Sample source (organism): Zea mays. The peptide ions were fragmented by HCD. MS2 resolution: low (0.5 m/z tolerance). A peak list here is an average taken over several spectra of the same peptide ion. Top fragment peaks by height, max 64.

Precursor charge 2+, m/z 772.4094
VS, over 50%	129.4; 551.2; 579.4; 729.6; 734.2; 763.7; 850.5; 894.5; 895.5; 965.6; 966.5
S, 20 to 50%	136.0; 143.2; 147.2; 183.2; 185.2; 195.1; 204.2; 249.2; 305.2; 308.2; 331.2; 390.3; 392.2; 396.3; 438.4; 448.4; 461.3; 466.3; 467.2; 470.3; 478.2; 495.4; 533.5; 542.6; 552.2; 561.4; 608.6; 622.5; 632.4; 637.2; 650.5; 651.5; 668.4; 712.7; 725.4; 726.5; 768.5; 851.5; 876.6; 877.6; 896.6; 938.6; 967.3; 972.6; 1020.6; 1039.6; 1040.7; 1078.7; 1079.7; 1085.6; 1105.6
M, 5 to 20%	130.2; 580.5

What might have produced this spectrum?
- GTIGHIAPEYLSTGK (99%)

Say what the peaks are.
y1 at 147.2 | y2 at 204.2 | y3 at 305.2 | y4 at 392.2 | y6 at 668.4 | y8 at 894.5 | y9 at 965.6 | y10 at 1078.7 | y11++ at 608.6 | y12++ at 637.2 | b5 at 466.3 | b6 at 579.4 | b7 at 650.5 | b9 at 876.6 | b10 at 1039.6 | b5-H2O at 448.4 | b6-H2O at 561.4 | b7-H2O at 632.4 | parent-H2O++ at 763.7 | imm(Y) at 136.0 | b5 iso1 at 467.2 | b6 iso1 at 580.5 | y9 iso1 at 966.5 | b10 iso1 at 1040.7 | y10 iso1 at 1079.7

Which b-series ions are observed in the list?
b5, b6, b7, b9 and b10.

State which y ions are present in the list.
y1, y2, y3, y4, y6, y8, y9, y10, y11 and y12.

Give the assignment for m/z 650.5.
m/z 650.5 is identified as b7, representing the first 7 residues (GTIGHIA), charge 1+.